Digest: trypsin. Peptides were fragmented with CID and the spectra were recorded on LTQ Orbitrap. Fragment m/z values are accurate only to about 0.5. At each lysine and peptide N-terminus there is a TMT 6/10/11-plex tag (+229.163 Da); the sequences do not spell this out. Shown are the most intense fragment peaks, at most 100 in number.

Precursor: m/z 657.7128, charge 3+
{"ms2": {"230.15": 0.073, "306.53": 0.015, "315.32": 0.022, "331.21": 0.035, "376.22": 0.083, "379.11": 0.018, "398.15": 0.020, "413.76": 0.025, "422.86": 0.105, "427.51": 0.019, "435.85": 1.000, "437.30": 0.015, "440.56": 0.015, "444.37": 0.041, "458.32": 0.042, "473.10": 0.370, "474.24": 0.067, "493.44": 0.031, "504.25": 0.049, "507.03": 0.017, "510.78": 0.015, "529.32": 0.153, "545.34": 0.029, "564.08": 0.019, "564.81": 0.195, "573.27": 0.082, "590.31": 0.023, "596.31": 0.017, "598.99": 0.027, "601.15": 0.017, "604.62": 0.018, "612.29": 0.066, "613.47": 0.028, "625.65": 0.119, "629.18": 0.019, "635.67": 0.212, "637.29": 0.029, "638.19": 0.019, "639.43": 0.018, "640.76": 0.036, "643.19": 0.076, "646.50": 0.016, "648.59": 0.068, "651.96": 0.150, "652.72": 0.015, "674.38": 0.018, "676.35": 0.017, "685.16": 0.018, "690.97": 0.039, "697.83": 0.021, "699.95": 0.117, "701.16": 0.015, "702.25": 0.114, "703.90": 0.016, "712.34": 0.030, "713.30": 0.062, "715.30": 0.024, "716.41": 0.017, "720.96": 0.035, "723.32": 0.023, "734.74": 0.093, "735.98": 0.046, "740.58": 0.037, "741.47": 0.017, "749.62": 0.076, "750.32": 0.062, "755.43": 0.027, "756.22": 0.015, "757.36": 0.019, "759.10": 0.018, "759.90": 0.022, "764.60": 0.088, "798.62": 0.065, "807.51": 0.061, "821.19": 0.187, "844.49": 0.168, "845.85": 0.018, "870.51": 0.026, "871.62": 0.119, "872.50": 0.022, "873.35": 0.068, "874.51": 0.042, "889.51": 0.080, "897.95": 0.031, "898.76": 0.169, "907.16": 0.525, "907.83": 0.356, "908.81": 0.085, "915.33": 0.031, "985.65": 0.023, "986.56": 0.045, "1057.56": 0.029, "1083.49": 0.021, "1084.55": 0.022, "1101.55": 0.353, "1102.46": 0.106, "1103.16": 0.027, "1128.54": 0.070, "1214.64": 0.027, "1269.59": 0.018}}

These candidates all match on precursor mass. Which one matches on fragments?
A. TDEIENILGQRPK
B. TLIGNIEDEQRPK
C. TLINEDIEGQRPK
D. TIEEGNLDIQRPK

Which one? D, TIEEGNLDIQRPK. Matches (b and y ions) = 11 for A, 13 for B, 15 for C and 26 for D.

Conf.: 99%
Fragment matches: 435.85 y5²⁺; 473.10 y2; 1101.55 b8; 635.67 y9²⁺; 821.19 y12²⁺; 651.96 precursor-H2O³⁺; 699.95 y10²⁺; 702.25 b4; 1102.46 b8+i; 764.60 y11²⁺; 376.22 y1; 573.27 b3; 873.35 b6; 474.24 y2+i; 798.62 b12²⁺; 986.56 b7; 874.51 b6+i; 444.37 b2; 331.21 b1; 493.44 y6²⁺; 545.34 a3; 1214.64 b9; 870.51 y5; 985.65 y6; 1083.49 b8-H2O